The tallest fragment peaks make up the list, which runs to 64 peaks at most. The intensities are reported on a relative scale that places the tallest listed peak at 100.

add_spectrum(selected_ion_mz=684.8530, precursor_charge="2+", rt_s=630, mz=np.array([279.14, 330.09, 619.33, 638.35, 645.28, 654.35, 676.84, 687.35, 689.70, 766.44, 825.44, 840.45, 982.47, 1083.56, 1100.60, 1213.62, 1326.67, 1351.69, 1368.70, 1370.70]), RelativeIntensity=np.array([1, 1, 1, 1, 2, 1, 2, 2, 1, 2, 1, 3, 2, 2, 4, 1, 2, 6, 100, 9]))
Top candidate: MHLYGLHEGRR (prob. 90%)
Theoretical neutral mass: 1367.6881 Da; Bonds covered: 3 of 10; Source protein: Tenascin-X (TNXB, P22105); Organism: Homo sapiens
Assigned peaks: 1368.70 [precursor], 1100.60 [y9], 1083.56 [y9-NH3], 654.35 [y5], 619.33 [y10²⁺]

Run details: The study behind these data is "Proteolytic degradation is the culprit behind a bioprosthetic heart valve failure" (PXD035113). The sample was prepared from Homo sapiens. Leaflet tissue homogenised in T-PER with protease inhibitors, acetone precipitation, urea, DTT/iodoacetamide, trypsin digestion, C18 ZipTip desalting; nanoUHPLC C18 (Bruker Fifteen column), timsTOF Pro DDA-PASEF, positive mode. Peptides were produced with trypsin as the protease.